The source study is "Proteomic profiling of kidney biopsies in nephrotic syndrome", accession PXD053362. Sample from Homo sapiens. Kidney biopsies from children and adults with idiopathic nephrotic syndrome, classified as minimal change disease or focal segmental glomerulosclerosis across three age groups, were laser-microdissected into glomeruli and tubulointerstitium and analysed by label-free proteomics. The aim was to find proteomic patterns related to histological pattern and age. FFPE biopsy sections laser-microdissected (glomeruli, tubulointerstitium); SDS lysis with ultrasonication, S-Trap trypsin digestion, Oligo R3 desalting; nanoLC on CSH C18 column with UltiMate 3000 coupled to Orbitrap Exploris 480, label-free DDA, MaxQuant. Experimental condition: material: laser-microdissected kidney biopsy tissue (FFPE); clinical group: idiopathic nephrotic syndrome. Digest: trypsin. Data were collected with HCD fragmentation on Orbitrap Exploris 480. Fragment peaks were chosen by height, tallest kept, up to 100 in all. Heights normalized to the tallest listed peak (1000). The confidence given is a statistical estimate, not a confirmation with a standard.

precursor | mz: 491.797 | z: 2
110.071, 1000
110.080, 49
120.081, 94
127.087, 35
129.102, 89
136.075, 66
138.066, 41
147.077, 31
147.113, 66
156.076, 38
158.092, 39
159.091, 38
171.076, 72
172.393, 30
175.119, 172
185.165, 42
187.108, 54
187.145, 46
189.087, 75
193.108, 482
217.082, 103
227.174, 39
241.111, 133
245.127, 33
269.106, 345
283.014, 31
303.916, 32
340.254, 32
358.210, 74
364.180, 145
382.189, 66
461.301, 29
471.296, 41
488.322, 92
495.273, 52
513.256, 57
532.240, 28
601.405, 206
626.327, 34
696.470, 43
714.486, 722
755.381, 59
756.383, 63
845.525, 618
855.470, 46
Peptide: HMLLLLSR (very strong, 99%)
Calculated monoisotopic mass: 981.5794 Da | Bonds covered: 5 of 7 | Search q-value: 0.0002 | Taxon: Homo sapiens | Measured neutral mass: 981.579 Da | Peptide ends: one end was not made by the enzyme | Order not shown by the fragments: L5-S7
Annotated peaks:
110.071: immonium H
158.092: y1-NH3
175.119: y1
227.174: internal-LL
241.111: a2
245.127: y2-NH3
269.106: b2
358.210: y3-NH3
364.180: b3-H2O
382.189: b3
471.296: y4-NH3
488.322: y4
495.273: b4
601.405: y5
696.470: y6-H2O
714.486: y6
845.525: y7